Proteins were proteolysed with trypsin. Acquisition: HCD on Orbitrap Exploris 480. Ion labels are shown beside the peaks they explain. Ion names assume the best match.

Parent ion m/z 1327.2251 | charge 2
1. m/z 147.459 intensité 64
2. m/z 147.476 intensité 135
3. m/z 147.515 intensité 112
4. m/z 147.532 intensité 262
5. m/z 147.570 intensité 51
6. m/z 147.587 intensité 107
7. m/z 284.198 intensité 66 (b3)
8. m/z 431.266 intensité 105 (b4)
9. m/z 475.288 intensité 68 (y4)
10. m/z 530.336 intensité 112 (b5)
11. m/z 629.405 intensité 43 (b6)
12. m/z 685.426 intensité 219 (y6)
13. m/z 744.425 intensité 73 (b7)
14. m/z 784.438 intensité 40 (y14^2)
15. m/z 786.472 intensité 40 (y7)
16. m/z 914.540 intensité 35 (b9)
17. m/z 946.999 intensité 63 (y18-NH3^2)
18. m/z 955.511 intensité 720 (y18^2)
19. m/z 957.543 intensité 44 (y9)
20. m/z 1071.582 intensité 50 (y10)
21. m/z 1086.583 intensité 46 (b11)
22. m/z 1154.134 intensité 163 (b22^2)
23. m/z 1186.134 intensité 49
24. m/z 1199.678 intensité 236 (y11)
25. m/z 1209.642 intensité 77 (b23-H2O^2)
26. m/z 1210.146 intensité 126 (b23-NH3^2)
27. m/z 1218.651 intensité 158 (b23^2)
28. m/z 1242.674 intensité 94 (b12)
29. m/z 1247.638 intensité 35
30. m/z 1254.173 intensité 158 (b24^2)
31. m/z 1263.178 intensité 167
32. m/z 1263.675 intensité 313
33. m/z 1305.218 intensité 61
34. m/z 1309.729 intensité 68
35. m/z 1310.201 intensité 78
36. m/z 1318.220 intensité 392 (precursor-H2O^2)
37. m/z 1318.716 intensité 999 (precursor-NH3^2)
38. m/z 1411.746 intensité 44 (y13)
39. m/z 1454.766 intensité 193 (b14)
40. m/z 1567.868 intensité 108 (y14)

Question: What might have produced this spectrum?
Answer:
* AVIFVVDGLGDRPDKNGNTPLKEAK 99%

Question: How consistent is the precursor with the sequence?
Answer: Referenced to the computed m/z of 1327.2190, the error is +4.6 ppm.

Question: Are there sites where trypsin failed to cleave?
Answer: Number missed: 2, directly after K15 and K22.

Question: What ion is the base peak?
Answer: The identity of the m/z 1318.716 peak is precursor-NH3^2: the whole peptide after loss of ammonia.